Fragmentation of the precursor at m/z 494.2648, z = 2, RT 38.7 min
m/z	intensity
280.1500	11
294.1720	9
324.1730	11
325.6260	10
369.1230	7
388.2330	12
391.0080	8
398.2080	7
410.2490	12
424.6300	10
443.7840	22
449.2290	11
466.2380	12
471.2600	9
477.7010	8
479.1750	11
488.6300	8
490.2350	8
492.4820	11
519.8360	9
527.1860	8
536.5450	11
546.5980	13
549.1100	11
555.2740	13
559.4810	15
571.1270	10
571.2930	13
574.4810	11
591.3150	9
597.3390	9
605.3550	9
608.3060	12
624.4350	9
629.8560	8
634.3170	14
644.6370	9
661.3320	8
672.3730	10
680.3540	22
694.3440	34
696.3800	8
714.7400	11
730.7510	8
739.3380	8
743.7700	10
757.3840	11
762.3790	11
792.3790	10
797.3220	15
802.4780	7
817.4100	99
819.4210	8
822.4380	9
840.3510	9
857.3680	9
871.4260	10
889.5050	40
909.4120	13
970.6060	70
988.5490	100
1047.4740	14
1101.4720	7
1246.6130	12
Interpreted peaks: 680.3540 is y6; 817.4100 is y7; 466.2380 is b5; 694.3440 is b7; 822.4380 is b8
Likeliest peptide: AVHASLDKF (firm)
Mods: none
Chemical formula: C45H70N12O13
Backbone bonds with an ion: 5 of 8
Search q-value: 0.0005
Order taken from the database: A1-V2, A4-S5, L6-D7

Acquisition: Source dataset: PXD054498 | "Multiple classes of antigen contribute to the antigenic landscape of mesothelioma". The sample is from Homo sapiens. Recorded for this sample: material: pleural effusion cells; clinical group: epithelioid malignant pleural mesothelioma; extract: HLA class I peptides (W6/32 immunoprecipitation). The experiment did not involve protease digestion of the sample. Analysis was carried out on Bruker Daltonics timsTOF series.